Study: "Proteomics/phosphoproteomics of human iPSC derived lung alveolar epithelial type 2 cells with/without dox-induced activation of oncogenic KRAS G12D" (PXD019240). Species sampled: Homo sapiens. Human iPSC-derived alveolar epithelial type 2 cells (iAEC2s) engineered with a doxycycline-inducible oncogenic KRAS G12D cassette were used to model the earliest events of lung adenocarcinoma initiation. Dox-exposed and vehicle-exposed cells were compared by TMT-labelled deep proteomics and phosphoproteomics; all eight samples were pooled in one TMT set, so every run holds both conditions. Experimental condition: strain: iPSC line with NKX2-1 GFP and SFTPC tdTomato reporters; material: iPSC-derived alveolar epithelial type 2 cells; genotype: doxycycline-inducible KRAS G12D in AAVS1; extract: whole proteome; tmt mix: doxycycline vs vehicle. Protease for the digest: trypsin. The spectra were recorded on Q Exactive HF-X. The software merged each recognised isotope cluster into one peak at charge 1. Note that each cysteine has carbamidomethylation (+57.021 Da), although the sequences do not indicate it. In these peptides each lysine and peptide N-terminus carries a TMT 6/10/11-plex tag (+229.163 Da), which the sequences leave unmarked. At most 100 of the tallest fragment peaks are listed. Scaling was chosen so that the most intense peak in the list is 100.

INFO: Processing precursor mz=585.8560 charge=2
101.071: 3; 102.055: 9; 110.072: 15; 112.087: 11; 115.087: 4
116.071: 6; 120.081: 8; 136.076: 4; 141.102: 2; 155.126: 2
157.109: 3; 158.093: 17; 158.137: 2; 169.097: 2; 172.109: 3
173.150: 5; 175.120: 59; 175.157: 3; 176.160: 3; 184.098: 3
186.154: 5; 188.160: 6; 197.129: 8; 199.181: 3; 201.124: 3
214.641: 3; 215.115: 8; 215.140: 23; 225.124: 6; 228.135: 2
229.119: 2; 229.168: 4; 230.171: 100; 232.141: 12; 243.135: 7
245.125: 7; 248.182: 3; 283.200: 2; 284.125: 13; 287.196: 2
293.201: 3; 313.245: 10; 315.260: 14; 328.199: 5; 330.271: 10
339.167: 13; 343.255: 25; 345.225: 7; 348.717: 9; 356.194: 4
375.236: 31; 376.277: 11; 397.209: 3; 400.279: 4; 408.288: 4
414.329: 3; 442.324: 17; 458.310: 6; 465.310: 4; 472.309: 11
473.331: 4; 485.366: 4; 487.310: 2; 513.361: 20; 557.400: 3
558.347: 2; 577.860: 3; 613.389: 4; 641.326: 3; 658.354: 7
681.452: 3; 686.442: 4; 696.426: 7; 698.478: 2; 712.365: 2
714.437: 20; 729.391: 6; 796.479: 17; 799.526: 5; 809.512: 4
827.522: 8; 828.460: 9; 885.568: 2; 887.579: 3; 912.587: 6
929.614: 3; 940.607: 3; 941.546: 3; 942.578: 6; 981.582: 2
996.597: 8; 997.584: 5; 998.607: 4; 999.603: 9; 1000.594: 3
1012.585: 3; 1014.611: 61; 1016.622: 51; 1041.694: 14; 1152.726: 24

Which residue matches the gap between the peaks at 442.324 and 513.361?
The gap equals 71.037 and corresponds to alanine (A), which has a residue mass of 71.037.

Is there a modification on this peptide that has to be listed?
No modifications to list.

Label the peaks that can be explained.
y1 +R at 175.120, y3 +LS at 375.236, y6 +PAD at 658.354, y7 +A at 729.391, y8 +V at 828.460, b1 +L at 343.255, b2 +V at 442.324, b3 +A at 513.361, b5 +PA at 681.452, b6 +D at 796.479, b8 +LS at 996.597, y1-H2O at 157.109, y1-NH3 at 158.093, y2-NH3 at 245.125, y6-NH3 at 641.326, y7-NH3 at 712.365, y7-H2O^2 at 356.194, a1 at 315.260, a2 at 414.329, a3 at 485.366, PAD internal at 284.125, PADL internal at 397.209, imm. R-NH3 at 112.087, tag ion at 230.171

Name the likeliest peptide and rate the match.
LVAPADLSR - 99%

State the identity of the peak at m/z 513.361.
m/z 513.361, ion b3, the first 3 residues (LVA), charge 1+.

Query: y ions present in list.
y1, y3, y6, y7 and y8.

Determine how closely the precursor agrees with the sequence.
theoretical_mz=585.8558; error=+0.3 ppm.

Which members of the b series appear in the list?
b1, b2, b3, b5, b6 and b8.